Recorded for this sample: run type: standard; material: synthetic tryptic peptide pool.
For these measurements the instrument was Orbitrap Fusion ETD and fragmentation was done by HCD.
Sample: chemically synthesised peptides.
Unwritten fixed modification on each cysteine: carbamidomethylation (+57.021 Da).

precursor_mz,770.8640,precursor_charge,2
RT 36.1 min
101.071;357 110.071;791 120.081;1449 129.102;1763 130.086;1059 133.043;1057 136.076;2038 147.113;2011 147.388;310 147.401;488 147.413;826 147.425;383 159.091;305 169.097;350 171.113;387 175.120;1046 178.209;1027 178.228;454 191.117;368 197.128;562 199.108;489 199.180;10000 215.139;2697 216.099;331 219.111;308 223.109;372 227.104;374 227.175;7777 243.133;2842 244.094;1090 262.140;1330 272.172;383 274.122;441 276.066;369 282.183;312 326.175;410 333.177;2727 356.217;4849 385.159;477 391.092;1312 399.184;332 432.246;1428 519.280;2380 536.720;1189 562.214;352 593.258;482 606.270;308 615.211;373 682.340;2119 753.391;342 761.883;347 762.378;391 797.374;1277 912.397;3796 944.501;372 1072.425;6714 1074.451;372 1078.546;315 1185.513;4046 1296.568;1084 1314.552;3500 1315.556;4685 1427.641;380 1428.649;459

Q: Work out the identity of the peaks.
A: y1-H2O (129.102); y1-NH3 (130.086); immonium C(cam) (133.043); immonium Y (136.076); y1 (147.113); internal VA (171.113); a2 (199.180); internal LE-CO (215.139); b2 (227.175); internal LE (243.133); y2 (262.140); internal LC (274.122); internal CD (276.066); y3 (333.177); b3 (356.217); internal CDD (391.092); y7(2+) (399.184); y4 (432.246); y5 (519.280); y9(2+) (536.720); y10(2+) (593.258); y6 (682.340); y7 (797.374); y8 (912.397); y9 (1072.425); y10 (1185.513); y11 (1314.552); y11 13C (1315.556); y12 (1427.641); y12 13C (1428.649)

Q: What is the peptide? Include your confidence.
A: ILELCDDYSVADK [0.99]

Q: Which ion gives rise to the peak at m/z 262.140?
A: That's y2 at m/z 262.140, in other words the last 2 residues (DK), charge 1+.

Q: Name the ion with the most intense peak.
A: Peak at m/z 199.180, assigned a2: the first 2 residues (IL), charge 1+, minus CO.

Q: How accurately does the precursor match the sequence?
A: Taking 770.8636 as the calculated m/z, the error equals +0.5 ppm.

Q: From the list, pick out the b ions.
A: b2 and b3.